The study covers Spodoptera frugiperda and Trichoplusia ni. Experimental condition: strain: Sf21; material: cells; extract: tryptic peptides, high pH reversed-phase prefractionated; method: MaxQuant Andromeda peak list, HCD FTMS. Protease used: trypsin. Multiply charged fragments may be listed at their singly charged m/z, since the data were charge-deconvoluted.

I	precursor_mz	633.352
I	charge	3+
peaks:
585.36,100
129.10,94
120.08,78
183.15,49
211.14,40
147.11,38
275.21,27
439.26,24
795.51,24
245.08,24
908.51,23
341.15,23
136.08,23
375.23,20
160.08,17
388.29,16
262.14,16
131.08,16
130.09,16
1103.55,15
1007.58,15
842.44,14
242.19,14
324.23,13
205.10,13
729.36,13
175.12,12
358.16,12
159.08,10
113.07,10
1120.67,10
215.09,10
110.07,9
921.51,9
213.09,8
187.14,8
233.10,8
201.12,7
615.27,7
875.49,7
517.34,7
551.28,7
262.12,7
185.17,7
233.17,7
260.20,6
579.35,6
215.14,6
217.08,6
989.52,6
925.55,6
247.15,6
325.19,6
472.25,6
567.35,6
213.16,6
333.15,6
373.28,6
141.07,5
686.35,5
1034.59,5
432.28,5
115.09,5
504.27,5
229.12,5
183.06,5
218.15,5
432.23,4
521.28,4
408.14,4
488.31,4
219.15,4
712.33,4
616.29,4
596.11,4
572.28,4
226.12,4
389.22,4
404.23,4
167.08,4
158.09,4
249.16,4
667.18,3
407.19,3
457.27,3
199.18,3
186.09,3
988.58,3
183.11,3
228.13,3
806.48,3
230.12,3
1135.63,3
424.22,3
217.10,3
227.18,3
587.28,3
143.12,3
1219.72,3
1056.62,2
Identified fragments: 147.11: y1, 262.14: y2, 375.23: y3, 488.31: y4, 585.36: y5, 389.22: b3, 729.36: b6, 842.44: b7, 989.52: b8, 1103.55: b9, 129.10: y1-H2O, 130.09: y1-NH3, 567.35: y5-H2O, 712.33: b6-NH3, 324.23: IPL internal, 325.19: NPI internal, 341.15: PDQ internal, 439.26: PLLD internal, 472.25: PLFN internal, 551.28: PDQPL internal, 120.08: Imm-F, 136.08: Imm-Y
Candidate sequences:
1. KYPDQPLFNPIPLLDK | confident
Chemical formula: C91H140N20O24
Explained intensity: 45%
Observed mass: 1897.034 Da
Stretches of unproven order: K1-P3, D4-P6, P10-I11